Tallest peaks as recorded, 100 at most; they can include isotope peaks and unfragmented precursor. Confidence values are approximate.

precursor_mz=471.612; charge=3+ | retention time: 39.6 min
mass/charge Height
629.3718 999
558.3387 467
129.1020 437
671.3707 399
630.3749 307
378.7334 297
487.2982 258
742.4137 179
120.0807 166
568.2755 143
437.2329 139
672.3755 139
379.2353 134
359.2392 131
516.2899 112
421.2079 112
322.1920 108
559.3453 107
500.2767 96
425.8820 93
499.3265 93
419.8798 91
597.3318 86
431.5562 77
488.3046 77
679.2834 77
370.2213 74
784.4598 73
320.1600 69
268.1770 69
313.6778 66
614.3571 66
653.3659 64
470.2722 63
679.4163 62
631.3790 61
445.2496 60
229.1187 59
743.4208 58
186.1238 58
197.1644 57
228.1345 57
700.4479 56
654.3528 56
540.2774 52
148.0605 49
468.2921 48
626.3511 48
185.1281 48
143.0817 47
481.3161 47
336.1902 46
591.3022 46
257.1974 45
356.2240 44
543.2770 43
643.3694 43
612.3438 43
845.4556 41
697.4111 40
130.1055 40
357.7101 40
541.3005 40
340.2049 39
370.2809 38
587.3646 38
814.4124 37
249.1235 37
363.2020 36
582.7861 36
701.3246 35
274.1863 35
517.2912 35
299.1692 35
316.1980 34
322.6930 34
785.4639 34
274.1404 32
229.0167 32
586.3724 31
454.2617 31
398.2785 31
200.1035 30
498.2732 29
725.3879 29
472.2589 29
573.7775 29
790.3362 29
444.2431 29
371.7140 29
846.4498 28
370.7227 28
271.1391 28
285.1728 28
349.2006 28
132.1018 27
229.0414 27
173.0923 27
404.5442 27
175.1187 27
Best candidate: KKEGDLIAAQARL (99%)
PTMs: none
Explained intensity: 48%
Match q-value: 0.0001
Source protein: Prelamin-A/C (LMNA, P02545)
Position in protein: 122-134
Measured neutral mass: 1411.814 Da
Marked peaks: 132.1018 -> y1 | 359.2392 -> y3 | 487.2982 -> y4 | 558.3387 -> y5 | 629.3718 -> y6 | 257.1974 -> b2 | 129.1020 -> b2++ | 671.3707 -> b6 | 336.1902 -> b6++ | 784.4598 -> b7 | 612.3438 -> y6-NH3 | 540.2774 -> b5-H2O | 653.3659 -> b6-H2O | 654.3528 -> b6-NH3 | 143.0817 -> int. AA | 185.1281 -> int. IA | 200.1035 -> int. AQ | 229.1187 -> int. DL | 271.1391 -> int. AAQ | 488.3046 -> y4 M+1 | 559.3453 -> y5 M+1 | 630.3749 -> y6 M+1 | 631.3790 -> y6 M+2 | 672.3755 -> b6 M+1 | 785.4639 -> b7 M+1

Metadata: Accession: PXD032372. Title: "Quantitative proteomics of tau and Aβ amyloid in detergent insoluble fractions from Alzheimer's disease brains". The sample comes from Homo sapiens. Sample conditions: material: frontal cortex; clinical group: Alzheimer's disease. For digestion, Lys-N was used. The instrument in this experiment was Orbitrap Eclipse; ions were fragmented by HCD.